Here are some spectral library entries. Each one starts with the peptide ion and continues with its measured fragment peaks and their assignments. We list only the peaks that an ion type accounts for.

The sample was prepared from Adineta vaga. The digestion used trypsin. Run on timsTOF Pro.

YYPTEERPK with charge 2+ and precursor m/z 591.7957
299.139 Th, 23 a(2)
327.134 Th, 3 b(2)
400.267 Th, 2 y(3)
419.727 Th, 2 y(7)-H2O++
428.731 Th, 46 y(7)++
510.263 Th, 7 y(8)++
516.241 Th, 2 internal TEER
529.310 Th, 9 y(4)
613.295 Th, 7 internal PTEER
640.342 Th, 2 y(5)-H2O
658.353 Th, 22 y(5)
741.388 Th, 4 y(6)-H2O
759.401 Th, 45 y(6)
838.443 Th, 5 y(7)-H2O
839.432 Th, 7 y(7)-NH3
856.454 Th, 100 y(7)
1019.520 Th, 3 y(8)
Confidence: 0.99